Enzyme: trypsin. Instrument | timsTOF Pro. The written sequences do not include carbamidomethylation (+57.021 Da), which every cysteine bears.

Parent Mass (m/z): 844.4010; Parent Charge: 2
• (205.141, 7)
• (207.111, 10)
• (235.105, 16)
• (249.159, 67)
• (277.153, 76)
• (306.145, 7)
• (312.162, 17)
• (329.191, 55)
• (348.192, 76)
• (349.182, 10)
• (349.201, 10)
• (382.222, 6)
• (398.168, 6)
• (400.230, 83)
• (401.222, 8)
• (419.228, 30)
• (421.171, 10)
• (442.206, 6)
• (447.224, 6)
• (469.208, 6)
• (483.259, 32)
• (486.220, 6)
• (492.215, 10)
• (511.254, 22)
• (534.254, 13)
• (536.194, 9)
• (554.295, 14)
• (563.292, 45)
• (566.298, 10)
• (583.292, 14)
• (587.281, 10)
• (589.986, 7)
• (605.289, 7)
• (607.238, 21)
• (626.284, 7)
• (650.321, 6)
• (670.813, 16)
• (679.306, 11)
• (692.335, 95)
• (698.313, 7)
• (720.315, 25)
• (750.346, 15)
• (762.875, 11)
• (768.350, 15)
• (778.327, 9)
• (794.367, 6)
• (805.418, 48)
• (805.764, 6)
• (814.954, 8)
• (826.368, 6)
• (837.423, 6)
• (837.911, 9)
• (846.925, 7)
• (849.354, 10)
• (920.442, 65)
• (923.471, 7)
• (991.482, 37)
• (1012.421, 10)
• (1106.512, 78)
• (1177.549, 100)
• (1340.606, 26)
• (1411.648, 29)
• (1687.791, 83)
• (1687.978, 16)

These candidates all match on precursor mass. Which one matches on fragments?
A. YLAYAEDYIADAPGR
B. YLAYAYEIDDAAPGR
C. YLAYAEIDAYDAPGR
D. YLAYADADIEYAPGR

Answer: D
Matched ions (b and y): 12 for A, 11 for B, 11 for C and 17 for D.

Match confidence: near certain
Peak annotations: internal AY-CO 207.111, internal AY 235.105, a_2 249.159, b_2 277.153, internal AYA 306.145, y_3-NH3 312.162, y_3 329.191, b_3 348.192, y_4-H2O 382.222, y_4 400.230, internal LAYA 419.228, internal AYAD 421.171, a_4 483.259, b_4 511.254, y_5 563.292, y_12^2+ 670.813, b_6-H2O 679.306, y_6 692.335, b_7-H2O 750.346, y_14^2+ 762.875, b_7 768.350, y_7 805.418, y_8 920.442, y_9 991.482, y_10 1106.512, y_11 1177.549, y_12 1340.606, y_13 1411.648, p 1687.791